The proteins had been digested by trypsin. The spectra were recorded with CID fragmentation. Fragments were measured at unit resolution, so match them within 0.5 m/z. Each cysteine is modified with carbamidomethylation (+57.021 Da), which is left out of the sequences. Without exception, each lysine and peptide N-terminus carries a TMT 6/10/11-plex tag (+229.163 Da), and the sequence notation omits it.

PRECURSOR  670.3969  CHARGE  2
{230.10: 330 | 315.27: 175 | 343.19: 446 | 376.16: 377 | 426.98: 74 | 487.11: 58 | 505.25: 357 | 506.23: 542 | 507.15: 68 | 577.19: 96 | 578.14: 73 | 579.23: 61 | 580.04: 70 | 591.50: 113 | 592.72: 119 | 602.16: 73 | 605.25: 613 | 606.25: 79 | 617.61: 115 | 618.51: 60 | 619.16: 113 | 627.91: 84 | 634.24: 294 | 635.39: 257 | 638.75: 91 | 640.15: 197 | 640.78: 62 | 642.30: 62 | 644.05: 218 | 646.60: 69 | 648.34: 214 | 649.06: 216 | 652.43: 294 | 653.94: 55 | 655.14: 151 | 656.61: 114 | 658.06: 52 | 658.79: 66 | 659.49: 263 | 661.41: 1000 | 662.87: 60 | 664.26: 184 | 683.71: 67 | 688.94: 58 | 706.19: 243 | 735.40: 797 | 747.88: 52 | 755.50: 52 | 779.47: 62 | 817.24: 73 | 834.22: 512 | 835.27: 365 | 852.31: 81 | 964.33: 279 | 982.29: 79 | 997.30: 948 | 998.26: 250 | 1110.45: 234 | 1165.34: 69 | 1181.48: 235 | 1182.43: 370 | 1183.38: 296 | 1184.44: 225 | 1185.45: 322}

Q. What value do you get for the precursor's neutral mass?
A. By the relation M = (m/z − 1.00728) × 2, M is 1338.779 Da.

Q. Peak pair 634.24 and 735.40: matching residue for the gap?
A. The match is threonine (T): gap 101.16, residue mass 101.05.

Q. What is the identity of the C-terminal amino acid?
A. Lysine (K)

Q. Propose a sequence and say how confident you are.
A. LYVTEEK
Match confidence: 99%
Lower-ranked matches: none in contention

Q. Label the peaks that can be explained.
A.
- 661.41: p-H2O++
- 997.30: y6
- 735.40: y4
- 605.25: b3
- 506.23: b2
- 834.22: y5
- 343.19: b1
- 376.16: y1
- 505.25: y2
- 634.24: y3
- 964.33: b6
- 998.26: y6 iso1
- 706.19: b4
- 315.27: a1
- 577.19: a3
- 606.25: b3 iso1
- 507.15: b2 iso1
- 487.11: y2-H2O

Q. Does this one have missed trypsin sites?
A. It has none.

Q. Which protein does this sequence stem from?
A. Myosin phosphatase Rho-interacting protein (Mprip, Q5SWZ5), residues 1230 to 1236.